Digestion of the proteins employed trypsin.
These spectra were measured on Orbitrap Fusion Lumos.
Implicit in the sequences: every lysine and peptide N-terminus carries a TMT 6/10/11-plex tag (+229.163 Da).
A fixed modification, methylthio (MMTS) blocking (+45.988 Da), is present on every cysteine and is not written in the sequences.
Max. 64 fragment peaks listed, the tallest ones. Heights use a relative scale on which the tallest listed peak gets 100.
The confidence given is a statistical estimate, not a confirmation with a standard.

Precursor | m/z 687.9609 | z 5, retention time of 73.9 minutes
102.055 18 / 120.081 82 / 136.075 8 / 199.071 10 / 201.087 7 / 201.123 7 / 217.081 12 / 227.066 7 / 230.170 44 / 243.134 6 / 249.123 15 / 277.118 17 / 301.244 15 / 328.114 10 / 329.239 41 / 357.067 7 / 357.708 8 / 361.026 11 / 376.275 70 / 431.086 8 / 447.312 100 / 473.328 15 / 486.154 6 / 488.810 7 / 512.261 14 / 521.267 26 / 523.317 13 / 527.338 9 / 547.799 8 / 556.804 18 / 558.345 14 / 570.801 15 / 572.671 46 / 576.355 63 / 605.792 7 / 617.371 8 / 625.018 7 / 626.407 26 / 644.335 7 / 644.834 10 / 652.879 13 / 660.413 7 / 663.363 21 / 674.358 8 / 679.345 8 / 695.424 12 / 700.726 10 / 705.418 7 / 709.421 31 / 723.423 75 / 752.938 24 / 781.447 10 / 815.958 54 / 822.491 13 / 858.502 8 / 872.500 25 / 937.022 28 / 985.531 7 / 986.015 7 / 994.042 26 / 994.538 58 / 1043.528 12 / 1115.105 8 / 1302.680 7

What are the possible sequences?
VPTVPPRPGSSLSGS(ph)IENLESEAVFEAK, 98%

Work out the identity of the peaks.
{"immonium E": 102.055, "immonium F": 120.081, "int(ES-H2O)": 199.071, "int(EA)": 201.087, "int(TV)": 201.123, "int(ES)": 217.081, "whole tag": 230.170, "int(IE)": 243.134, "int(FE-CO)": 249.123, "int(FE)": 277.118, "a1": 301.244, "b1": 329.239, "y1": 376.275, "y2": 447.312, "b7²⁺": 488.810, "b3": 527.338, "y3-H2O": 558.345, "y3": 576.355, "b4": 626.407, "b11²⁺": 652.879, "y4-H2O": 705.418, "b12²⁺": 709.421, "y4": 723.423, "b13²⁺": 752.938, "b14²⁺": 781.447, "b15-H3PO4²⁺": 815.958, "y5": 822.491, "b16-H3PO4²⁺": 872.500, "b17-H3PO4²⁺": 937.022, "b17²⁺": 986.015, "b18-H3PO4²⁺": 994.042, "b18-H3PO4²⁺+i": 994.538, "b20-H3PO4²⁺": 1115.105}

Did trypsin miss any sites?
There are none.

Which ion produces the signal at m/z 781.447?
mz=781.447; ion=b14²⁺; description=the first 14 residues (VPTVPPRPGSSLSG), charge 2+